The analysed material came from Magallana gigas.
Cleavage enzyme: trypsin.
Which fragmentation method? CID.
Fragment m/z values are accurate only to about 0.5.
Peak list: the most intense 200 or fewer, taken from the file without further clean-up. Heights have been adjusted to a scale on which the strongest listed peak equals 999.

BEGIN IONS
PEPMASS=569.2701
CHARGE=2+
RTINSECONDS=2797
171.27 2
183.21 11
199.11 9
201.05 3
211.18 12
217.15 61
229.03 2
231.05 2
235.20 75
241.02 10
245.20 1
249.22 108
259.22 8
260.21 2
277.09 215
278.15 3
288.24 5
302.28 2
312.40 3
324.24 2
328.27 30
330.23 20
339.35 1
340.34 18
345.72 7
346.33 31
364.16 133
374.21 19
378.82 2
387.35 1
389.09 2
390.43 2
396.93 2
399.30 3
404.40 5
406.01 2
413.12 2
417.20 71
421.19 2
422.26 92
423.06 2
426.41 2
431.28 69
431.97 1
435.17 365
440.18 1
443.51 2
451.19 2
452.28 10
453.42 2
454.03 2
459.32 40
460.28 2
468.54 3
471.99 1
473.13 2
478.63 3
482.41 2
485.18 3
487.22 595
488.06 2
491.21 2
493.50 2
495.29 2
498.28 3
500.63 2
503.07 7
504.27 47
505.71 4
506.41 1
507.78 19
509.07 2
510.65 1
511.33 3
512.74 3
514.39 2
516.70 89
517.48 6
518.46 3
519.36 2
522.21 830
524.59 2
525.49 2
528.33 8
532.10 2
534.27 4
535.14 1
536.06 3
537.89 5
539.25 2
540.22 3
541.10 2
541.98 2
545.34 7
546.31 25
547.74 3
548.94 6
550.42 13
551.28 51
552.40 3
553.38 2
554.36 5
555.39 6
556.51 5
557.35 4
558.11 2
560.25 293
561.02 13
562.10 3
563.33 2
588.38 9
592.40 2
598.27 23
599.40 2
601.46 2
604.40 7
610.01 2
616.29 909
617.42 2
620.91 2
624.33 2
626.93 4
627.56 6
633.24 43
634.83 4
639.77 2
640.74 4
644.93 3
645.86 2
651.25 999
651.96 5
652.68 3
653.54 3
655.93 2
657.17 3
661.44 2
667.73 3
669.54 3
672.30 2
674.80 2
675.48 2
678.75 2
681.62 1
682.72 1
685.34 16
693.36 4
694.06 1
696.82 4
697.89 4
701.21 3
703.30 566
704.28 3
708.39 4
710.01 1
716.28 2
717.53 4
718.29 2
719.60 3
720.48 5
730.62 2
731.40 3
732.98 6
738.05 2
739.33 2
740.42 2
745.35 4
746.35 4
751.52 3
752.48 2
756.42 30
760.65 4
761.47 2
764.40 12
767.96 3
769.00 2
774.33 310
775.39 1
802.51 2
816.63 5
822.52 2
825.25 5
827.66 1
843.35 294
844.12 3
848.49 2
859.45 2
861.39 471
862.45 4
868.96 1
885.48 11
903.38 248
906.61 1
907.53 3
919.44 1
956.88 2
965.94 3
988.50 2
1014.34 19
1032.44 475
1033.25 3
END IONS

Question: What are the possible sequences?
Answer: LYPIESAEES
Conf.: 0.99

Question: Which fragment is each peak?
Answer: 235.20 (y2 +ES), 364.16 (y3 +E), 435.17 (y4 +A), 522.21 (y5 +S), 651.25 (y6 +E), 861.39 (y8 +PI), 277.09 (b2 +LY), 487.22 (b4 +PI), 616.29 (b5 +E), 703.30 (b6 +S), 774.33 (b7 +A), 903.38 (b8 +E), 1032.44 (b9 +E), 217.15 (y2-H2O), 417.20 (y4-H2O), 504.27 (y5-H2O), 633.24 (y6-H2O), 843.35 (y8-H2O), 598.27 (b5-H2O), 756.42 (b7-H2O), 249.22 (a2), 459.32 (a4), 560.25 (precursor-H2O++), 488.06 (b4 13C), 599.40 (b5-H2O 13C), 617.42 (b5 13C), 704.28 (b6 13C), 775.39 (b7 13C), 862.45 (y8 13C), 1033.25 (b9 13C)

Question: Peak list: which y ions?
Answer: y2, y3, y4, y5, y6 and y8.

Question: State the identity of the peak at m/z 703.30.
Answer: The peak at m/z 703.30 is b6: the first 6 residues (LYPIES), charge 1+.